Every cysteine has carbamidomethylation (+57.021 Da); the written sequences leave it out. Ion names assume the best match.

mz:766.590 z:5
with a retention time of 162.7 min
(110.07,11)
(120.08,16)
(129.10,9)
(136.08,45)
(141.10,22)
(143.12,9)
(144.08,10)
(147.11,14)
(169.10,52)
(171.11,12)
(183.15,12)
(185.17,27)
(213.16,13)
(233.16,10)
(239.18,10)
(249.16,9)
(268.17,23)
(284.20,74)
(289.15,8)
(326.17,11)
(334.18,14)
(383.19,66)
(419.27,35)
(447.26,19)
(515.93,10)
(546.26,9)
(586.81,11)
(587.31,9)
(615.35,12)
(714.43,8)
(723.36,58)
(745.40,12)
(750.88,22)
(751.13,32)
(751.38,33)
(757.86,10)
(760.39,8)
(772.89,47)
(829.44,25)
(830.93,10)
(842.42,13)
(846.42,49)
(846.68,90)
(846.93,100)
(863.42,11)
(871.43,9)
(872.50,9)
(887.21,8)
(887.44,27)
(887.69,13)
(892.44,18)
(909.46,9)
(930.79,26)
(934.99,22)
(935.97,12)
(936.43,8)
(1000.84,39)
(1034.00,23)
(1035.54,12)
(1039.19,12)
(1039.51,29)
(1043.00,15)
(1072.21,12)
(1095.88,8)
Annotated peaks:
147.11: y1 +K
872.50: y8
586.81: y10^2 +HY
723.36: y13^2 +GSE
772.89: y14^2 +V
934.99: y17^2 +PNI
892.44: y24^3
930.79: y25^3 +D
1000.84: y27^3 +PL
1039.19: y28^3 +D
1072.21: y29^3 +V
1095.88: y30^3 +A
171.11: b2 +LG
284.20: b3 +I
447.26: b4 +Y
615.35: b6 +PA
714.43: b7 +V
829.44: b8 +D
129.10: y1-H2O
143.12: a2
419.27: a4
268.17: internal PAV
326.17: internal DPL
334.18: internal GIY
383.19: internal PAVD
110.07: imm(H)
136.08: imm(Y)
Suggested sequence: LGIYPAVDPLDSTSRIM(+15.99)DPNIVGSEHYDVARGVQK
Probability correct: 90%
Chemical formula: C167H266N46O55S; Theoretical neutral mass: 3827.9152 Da; Share of listed intensity explained: 46%; Bond coverage: 15 of 34; Protein match: ATP synthase F(1) complex subunit beta, mitochondrial (ATP5F1B, P06576)

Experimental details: The sample was sourced from Homo sapiens. Sample details: method: Q Exactive, LC-MS/MS. These are HCD spectra.